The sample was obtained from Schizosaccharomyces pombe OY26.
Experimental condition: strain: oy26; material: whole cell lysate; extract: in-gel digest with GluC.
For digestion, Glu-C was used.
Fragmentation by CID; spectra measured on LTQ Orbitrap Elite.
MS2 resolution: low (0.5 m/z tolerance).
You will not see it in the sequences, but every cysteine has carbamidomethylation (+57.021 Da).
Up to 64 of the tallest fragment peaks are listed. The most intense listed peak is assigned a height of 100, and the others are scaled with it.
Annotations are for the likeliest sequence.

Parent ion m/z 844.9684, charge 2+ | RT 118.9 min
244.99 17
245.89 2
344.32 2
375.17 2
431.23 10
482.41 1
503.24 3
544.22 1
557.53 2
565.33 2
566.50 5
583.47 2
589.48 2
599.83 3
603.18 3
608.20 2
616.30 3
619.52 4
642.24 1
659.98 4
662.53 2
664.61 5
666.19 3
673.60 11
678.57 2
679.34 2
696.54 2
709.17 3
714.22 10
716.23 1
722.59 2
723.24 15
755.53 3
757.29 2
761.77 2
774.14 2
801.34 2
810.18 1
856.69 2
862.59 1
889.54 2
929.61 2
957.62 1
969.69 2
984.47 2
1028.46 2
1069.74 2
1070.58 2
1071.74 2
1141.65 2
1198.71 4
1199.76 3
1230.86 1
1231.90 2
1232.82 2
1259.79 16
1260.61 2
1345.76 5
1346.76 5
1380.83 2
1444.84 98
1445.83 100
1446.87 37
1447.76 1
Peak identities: {"y2 +PE": 244.99, "y5 +KFV": 619.52, "b9": 969.69, "b10 +T": 1070.58, "b11 +K": 1198.71, "b11^2": 599.83, "b12 +F": 1345.76, "b12^2": 673.60, "b13 +V": 1444.84, "b13^2": 723.24, "b13-18^2 or b13-17^2": 714.22, "b10 iso1": 1071.74, "b11 iso1": 1199.76, "b12 iso1": 1346.76, "b13 iso1": 1445.83}
Peptide call: LTPLSALCLTKFVPE
Assignment confidence: 99%
Close rivals: none in contention
PTMs: only the fixed ones; Elemental formula: C78H129N17O22S; Precursor error: +0.2 ppm; Matched intensity: 64%; Bonds covered: 5 of 14; Source protein: Putative aldehyde dehydrogenase-like protein C9E9.09c (SPAC9E9.09c, O14293); Organism: Schizosaccharomyces pombe; Stretches of unproven order: L1-L9, P14-E15